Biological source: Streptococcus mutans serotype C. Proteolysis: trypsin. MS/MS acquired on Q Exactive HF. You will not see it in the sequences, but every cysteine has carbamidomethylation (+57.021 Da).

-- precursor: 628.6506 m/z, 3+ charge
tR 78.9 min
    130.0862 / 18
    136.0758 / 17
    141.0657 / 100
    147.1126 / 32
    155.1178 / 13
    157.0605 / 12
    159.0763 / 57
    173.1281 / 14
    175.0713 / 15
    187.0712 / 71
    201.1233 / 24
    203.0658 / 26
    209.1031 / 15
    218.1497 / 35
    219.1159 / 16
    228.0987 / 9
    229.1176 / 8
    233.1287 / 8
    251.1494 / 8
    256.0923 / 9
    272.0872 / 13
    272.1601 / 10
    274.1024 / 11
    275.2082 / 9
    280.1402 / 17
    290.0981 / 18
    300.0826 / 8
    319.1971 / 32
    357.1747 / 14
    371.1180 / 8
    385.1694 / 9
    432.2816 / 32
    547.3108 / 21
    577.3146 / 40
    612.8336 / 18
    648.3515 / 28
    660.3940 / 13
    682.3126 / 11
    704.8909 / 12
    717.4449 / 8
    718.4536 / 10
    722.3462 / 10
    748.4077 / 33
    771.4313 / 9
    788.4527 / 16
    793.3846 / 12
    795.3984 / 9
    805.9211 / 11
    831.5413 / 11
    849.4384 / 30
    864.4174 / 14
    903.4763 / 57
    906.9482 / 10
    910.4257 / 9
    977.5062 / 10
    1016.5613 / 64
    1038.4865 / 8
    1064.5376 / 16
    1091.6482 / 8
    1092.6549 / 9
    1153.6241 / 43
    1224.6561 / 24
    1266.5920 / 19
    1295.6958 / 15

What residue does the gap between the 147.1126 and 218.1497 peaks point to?
The difference is 71.0371, which corresponds to alanine (A), residue mass 71.0371.

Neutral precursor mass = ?
(m/z − 1.00728) × 3 = 1882.930 Da.

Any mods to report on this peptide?
Nope.

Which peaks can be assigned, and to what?
147.1126	y1
218.1497	y2
319.1971	y3
432.2816	y4
547.3108	y5
660.3940	y6
788.4527	y7
903.4763	y8
1016.5613	y9
1153.6241	y10
577.3146	y10^2
1224.6561	y11
612.8336	y11^2
1295.6958	y12
648.3515	y12^2
704.8909	y13^2
748.4077	y14^2
805.9211	y15^2
849.4384	y16^2
906.9482	y17^2
187.0712	b2
274.1024	b3
130.0862	y1-NH3
201.1233	y2-NH3
771.4313	y7-NH3
256.0923	b3-H2O
371.1180	b4-H2O
159.0763	a2
175.0713	int DS-CO
203.0658	int DS
209.1031	int AH
229.1176	int LD
251.1494	int HL
272.0872	int SDS-H2O
272.1601	int SLA
280.1402	int AAH
290.0981	int SDS
357.1747	int LDQ

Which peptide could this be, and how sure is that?
ADSDSLAAHLDQLDLTAK, secure, 99%